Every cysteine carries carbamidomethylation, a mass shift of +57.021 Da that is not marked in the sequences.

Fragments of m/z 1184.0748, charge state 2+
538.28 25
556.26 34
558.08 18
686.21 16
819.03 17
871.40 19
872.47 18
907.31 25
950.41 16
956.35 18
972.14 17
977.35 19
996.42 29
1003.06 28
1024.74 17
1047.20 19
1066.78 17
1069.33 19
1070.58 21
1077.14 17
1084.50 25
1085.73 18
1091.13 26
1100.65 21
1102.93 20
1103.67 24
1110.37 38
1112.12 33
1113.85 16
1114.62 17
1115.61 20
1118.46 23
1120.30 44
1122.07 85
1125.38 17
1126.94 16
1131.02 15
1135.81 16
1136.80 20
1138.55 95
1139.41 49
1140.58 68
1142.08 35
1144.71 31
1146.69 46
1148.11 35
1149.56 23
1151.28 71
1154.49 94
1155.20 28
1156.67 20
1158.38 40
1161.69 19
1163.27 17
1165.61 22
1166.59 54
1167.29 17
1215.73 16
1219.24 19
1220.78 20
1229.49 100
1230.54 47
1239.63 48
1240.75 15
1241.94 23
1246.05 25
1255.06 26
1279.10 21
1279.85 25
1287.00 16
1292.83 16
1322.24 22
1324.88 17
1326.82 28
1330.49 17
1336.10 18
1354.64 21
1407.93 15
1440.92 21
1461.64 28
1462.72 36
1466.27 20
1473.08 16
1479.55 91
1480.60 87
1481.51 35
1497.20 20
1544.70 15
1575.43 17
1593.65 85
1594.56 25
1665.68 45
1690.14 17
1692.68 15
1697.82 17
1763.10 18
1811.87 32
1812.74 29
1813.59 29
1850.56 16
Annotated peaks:
  907.31 y9
  1138.55 y11
  1479.55 y14
  1593.65 y15
  1811.87 y17
  1077.14 y20^2
  556.26 b5
  1114.62 b10
  1229.49 b11
  1461.64 y14-H2O
  538.28 b5-H2O
  871.40 b8-NH3
  686.21 b6-NH3 or y7-NH3
  1139.41 y11 M+1
  1230.54 b11 M+1
  1480.60 y14 M+1
  1594.56 y15 M+1
  1812.74 y17 M+1
Proposed sequence: ITNKVFANPEDCAGFGKGENAK
ID confidence: 90%
Also possible: none close
Modifications: only the fixed ones
Calculated monoisotopic mass: 2366.1325 Da
Precursor error: +1.1 ppm
Explained intensity: 28%
Bonds covered: 7 of 21
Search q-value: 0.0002
From protein: Microsomal glutathione S-transferase 1 (Mgst1, Q91VS7)
Protein positions: 39-60
Organism: Mus musculus
Precursor neutral mass: 2366.135 Da
Stretches of unproven order: I1-T2, N3-V5, F6-A7, P9-E10, C12-A13, G14-K22

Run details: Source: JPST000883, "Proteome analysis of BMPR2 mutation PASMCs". Organism: Mus musculus. Experimental condition: material: pulmonary artery smooth muscle cells; genotype: BMPR2 mutant, PERK conditional knockout; treatment: hypoxia. Digest: trypsin. The instrument in this experiment was Orbitrap Fusion ETD. Fragments were measured at unit resolution, so match them within 0.5 m/z.